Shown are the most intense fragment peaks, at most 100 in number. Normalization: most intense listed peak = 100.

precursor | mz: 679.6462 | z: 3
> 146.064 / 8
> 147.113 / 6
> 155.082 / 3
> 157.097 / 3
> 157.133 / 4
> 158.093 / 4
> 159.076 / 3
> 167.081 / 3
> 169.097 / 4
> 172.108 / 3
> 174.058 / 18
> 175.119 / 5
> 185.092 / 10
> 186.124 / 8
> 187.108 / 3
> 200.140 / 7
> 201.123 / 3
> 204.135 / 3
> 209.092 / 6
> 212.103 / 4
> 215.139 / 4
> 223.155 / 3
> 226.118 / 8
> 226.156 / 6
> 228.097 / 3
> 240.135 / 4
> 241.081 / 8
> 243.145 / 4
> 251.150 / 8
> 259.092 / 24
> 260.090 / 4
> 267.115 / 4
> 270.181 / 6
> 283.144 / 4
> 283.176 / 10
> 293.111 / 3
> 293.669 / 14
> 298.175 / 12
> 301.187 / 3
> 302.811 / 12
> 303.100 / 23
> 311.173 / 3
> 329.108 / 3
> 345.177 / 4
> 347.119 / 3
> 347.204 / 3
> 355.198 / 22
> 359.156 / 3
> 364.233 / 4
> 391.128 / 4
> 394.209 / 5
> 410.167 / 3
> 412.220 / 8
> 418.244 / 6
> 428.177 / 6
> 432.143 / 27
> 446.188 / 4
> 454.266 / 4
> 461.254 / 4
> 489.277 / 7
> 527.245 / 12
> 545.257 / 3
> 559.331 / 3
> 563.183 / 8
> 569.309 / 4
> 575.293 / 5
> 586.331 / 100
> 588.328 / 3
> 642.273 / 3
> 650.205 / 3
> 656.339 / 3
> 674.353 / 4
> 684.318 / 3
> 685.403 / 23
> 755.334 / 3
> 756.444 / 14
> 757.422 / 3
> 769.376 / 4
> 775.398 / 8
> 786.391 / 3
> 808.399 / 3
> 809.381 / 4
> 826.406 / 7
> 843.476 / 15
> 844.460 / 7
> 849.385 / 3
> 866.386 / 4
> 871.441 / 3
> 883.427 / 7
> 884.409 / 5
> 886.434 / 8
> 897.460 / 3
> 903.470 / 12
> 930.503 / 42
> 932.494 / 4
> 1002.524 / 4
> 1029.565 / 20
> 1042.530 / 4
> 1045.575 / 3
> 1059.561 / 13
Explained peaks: y1 +R (175.119) | y3 +AT (347.204) | y4 +A (418.244) | y5 +A (489.277) | y6 +P (586.331) | y6^2 (293.669) | y7 +V (685.403) | y8 +A (756.444) | y9 +S (843.476) | y10 +S (930.503) | y11 +V (1029.565) | b1 +[Acetyl]-M (174.058) | b2 +E (303.100) | b3 +E (432.143) | b4 +M (563.183) | y1-17 (158.093) | y6-17 (569.309) | a1 (146.064) | int(SA) (159.076) | int(PA) (169.097) | int(SV) (187.108) | int(PAA) (240.135) | int(EE-18) (241.081) | int(EE) (259.092) | int(SGD) (260.090) | int(PAAA) (311.173) | int(VSSA) (345.177) | int(SGDS) (347.119) | int(SAVP) (355.198) | int(GDSV) (359.156) | int(MSGD) (391.128) | int(PAAAT) (412.220)
Top hit: [Acetyl]-MEEMSGDSVVSSAVPAAATR
How sure: firm, 99%
Runners-up: none found
Modifications: acetylation on the N-terminus; Elemental formula: C82H137N23O33S2; Calculated monoisotopic mass: 2035.9191 Da; Explained intensity: 56%; Backbone bonds with an ion: 14 of 19; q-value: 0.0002

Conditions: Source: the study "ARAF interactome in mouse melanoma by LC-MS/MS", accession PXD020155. Organism(s): Mus musculus. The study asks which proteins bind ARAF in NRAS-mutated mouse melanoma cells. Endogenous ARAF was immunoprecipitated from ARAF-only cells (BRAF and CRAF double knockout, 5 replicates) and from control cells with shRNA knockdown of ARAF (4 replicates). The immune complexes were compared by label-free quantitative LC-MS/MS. Sample details: strain: NRAS-mutated mouse melanoma cells; material: cultured melanoma cells; medium: HAM F-12 with 10% fetal bovine serum; extract: anti-ARAF immunoprecipitation, on-bead tryptic digest. Digestion of the proteins employed trypsin. Spectra were recorded on Q Exactive HF-X using HCD fragmentation.